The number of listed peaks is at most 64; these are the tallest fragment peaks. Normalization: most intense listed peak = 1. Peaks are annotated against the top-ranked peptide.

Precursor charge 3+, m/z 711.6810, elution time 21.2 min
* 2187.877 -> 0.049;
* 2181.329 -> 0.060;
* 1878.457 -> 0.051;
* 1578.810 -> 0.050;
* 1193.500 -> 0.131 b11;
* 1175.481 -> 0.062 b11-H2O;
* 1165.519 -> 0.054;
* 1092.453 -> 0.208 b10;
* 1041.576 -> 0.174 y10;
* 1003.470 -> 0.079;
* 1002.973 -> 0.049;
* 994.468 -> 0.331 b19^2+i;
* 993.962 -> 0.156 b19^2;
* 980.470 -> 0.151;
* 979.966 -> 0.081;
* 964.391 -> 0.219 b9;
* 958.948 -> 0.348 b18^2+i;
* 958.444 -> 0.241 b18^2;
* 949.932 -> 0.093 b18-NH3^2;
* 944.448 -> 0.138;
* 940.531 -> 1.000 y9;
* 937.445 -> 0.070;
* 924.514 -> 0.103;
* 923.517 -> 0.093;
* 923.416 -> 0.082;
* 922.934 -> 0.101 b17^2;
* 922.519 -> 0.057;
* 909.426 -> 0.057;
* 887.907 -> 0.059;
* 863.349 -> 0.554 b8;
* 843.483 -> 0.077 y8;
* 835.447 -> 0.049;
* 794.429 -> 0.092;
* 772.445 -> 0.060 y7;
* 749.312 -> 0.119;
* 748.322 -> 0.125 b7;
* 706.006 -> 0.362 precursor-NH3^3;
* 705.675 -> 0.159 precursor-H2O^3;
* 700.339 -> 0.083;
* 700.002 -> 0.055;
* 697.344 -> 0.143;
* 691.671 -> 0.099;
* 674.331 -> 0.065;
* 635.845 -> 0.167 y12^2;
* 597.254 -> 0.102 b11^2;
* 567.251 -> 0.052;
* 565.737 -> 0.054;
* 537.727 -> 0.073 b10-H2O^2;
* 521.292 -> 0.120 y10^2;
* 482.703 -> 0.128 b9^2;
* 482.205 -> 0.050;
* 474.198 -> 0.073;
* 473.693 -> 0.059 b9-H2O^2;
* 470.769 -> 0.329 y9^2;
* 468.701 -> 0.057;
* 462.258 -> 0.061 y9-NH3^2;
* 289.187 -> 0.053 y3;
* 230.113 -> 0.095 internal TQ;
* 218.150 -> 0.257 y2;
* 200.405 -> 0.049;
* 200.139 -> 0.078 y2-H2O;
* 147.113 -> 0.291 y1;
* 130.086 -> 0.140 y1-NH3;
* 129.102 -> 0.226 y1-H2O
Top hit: (carb)-ASSRSSEDTQTPAQRQAAAK
Confidence in the match: 60%

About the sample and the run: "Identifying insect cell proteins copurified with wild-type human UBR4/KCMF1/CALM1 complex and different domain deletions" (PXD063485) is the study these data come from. Origin (species): Trichoplusia ni. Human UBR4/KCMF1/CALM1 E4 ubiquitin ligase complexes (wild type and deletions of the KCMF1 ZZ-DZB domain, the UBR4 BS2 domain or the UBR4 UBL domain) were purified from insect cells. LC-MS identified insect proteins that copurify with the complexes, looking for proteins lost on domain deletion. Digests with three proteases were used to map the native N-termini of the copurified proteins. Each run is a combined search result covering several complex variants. Sample details: strain: High Five cells; material: purified recombinant human UBR4/KCMF1/CALM1 complex with copurified insect proteins; extract: HisTrap affinity and size-exclusion purification. The protein sample was treated with trypsin for digestion. Spectra were recorded on Orbitrap Exploris 480 using HCD fragmentation.